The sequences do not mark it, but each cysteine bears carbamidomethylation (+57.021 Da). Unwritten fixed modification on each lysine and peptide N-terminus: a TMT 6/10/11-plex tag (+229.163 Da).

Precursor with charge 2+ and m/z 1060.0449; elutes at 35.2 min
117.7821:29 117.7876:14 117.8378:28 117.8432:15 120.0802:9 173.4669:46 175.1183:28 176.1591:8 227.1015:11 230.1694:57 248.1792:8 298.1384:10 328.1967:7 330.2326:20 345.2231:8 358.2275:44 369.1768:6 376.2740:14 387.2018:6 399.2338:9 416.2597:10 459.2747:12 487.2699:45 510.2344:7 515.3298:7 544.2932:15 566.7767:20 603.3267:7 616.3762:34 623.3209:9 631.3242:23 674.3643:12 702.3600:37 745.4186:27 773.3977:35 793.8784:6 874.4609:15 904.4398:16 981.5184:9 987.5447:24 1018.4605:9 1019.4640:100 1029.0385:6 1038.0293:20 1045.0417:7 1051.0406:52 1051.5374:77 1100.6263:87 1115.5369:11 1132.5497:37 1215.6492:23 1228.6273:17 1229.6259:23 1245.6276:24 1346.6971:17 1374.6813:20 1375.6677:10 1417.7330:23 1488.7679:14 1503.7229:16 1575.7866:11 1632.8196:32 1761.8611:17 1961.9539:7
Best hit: QEGSAAMDILEETVAGLR (99%)
Elemental formula: C86[13C]4H152N23[15N]O32S
Monoisotopic mass: 2118.0830 Da
Mass error: -3.6 ppm
Protein: Chromatin modification-related protein EAF3 (CTHT_0015930, G0S244)
Position in protein: 455-472
Organism: Chaetomium thermophilum
Stretches of unproven order: G16-L17
Peaks accounted for:
- y1 +R, 175.1183
- y3 +GL, 345.2231
- y4 +A, 416.2597
- y5 +V, 515.3298
- y6 +T, 616.3762
- y7 +E, 745.4186
- y8 +E, 874.4609
- y9 +L, 987.5447
- y10 +I, 1100.6263
- y11 +D, 1215.6492
- y12 +M, 1346.6971
- y13 +A, 1417.7330
- y14 +A, 1488.7679
- y15 +S, 1575.7866
- y16 +G, 1632.8196
- y17 +E, 1761.8611
- b1 +Q, 358.2275
- b2 +E, 487.2699
- b3 +G, 544.2932
- b4 +S, 631.3242
- b5 +A, 702.3600
- b6 +A, 773.3977
- b7 +M, 904.4398
- b8 +D, 1019.4640
- b9 +I, 1132.5497
- b10 +L, 1245.6276
- b11 +E, 1374.6813
- b12 +E, 1503.7229
- y3-17, 328.1967
- y4-17, 399.2338
- a1, 330.2326
- a2, 459.2747
- a4, 603.3267
- a5, 674.3643
- p-18(2+), 1051.0406
- p-17(2+), 1051.5374
- cleaved tag, 230.1694

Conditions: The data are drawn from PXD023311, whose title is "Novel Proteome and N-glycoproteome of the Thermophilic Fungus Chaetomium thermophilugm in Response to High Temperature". This one is from Thermochaetoides thermophila. Sample conditions: strain: CGMCC 3.17990; material: mycelium; medium: CCM medium; time: 3 days growth; temperature: 30, 50 and 55 °C mixed in one TMT set; fraction: 12. Protein digestion was performed with trypsin. Fragment spectra were generated by HCD and measured on Q Exactive Plus.